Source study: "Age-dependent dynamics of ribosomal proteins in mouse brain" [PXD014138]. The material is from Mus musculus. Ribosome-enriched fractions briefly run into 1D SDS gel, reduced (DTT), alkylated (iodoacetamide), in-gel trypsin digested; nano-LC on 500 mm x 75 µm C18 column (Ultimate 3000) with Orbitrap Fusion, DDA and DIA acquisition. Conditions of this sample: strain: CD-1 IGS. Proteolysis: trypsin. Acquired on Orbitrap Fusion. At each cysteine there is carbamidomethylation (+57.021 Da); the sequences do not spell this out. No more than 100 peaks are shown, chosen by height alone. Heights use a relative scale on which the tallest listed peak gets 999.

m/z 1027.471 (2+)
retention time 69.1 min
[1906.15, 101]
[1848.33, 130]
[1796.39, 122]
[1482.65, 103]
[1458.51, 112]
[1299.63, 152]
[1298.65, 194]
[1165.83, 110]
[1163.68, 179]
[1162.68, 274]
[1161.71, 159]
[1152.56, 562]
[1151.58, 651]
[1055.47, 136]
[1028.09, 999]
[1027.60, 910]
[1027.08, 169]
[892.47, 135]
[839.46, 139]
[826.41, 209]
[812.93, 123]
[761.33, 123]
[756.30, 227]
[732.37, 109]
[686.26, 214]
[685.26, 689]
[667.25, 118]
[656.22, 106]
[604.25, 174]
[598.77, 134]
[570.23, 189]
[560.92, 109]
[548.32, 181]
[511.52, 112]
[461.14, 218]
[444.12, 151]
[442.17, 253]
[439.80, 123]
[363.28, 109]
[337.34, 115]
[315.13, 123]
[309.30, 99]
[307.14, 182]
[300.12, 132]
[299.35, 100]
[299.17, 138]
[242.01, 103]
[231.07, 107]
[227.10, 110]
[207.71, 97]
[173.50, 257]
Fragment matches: 307.14 [y2 +CK]; 548.32 [y4 +KI]; 826.41 [y6 +YD]; 1151.58 [y9 +PEV]; 1298.65 [y10 +F]; 442.17 [b4]; 570.23 [b5 +Q]; 685.26 [b6 +D]; 756.30 [b7 +A]; 667.25 [b6-H2O]; 315.13 [int(QDA)]; 461.14 [int(GCQD)]; 686.26 [b6 13C]
Shortlist:
* [Gln->pyro-Glu]-QLGCQDAFPEVYDKICK [high, 99%]
Intensity explained: 33%
Bond coverage: 8 of 16
Protein's organism: Mus musculus
Neutral mass: 2052.927 Da
Order not fixed by the main ion series: Q1-C4, P9-V11, Y12-D13, K14-I15, C16-K17